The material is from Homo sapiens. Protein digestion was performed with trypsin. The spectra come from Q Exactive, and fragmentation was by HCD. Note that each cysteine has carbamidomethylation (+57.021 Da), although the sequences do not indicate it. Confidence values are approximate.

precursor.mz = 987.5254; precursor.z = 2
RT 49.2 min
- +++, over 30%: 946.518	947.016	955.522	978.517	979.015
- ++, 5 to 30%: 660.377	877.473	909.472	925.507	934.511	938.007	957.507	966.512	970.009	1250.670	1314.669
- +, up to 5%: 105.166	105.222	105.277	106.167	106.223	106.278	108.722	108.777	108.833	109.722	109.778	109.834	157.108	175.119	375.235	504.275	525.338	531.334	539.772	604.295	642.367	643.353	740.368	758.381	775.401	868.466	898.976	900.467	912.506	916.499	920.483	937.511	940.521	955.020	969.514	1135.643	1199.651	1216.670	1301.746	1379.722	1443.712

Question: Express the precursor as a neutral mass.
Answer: Applying (m/z − 1.00728) × 2 yields 1973.036 Da.

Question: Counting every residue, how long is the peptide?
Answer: It has 17 residues.

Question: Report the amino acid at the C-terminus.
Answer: Arginine, R.

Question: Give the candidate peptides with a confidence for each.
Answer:
- AGLLGLLEEM[+15.9949]RDERLSR | 99%

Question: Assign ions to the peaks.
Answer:
y(1)-H2O+	157.108
y(1)+	175.119
y(3)+	375.235
b(6)+	525.338
y(4)+	531.334
y(8)++	539.772
y(9)++	604.295
y(5)-H2O+	642.367
y(5)-NH3+	643.353
y(5)+	660.377
y(6)-NH3+	758.381
y(6)+	775.401
b(16)++	900.467
precursor-CH4SO++	955.522
precursor-H2O++	978.517
precursor-NH3++	979.015
b(11)-CH4SO+	1135.643
b(11)+	1199.651
b(12)-CH4SO+	1250.670
b(12)+	1314.669
b(13)+	1443.712

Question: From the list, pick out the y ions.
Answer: y1, y3, y4, y5, y6, y8 and y9.